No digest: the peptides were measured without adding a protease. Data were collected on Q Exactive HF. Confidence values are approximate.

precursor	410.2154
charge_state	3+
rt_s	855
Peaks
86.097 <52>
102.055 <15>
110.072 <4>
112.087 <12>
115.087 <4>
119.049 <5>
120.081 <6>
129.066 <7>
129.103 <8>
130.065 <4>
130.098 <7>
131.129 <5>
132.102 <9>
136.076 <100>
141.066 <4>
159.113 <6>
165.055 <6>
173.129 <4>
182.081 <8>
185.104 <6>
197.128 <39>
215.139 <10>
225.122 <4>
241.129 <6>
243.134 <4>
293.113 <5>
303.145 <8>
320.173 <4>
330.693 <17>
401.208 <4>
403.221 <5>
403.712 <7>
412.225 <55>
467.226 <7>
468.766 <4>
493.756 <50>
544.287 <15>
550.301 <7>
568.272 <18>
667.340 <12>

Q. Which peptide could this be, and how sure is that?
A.
1) ELYRVTREY (99%)

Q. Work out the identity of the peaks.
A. {"136.08": "immonium Y", "412.23": "y6^2", "86.10": "immonium L/I", "493.76": "y7^2", "568.27": "y4", "544.29": "b4-H2O", "102.06": "a1", "667.34": "y5", "112.09": "immonium R-NH3", "215.14": "a2", "182.08": "y1", "550.30": "y8^2", "403.71": "y6-NH3^2", "467.23": "y3", "293.11": "y2-H2O", "403.22": "y6-H2O^2", "225.12": "b2-H2O", "320.17": "int YR", "243.13": "b2"}

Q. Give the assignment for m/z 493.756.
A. That's y7^2 at m/z 493.756, in other words the last 7 residues (YRVTREY), charge 2+.

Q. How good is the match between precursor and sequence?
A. The mass error is -0.3 ppm, as the calculated m/z is 410.2155.

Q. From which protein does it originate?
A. Tumor necrosis factor alpha-induced protein 8 (TNFAIP8, O95379), residues 53 to 61.

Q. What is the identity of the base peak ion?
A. The identity of the m/z 136.076 peak is immonium Y: the immonium ion of tyrosine.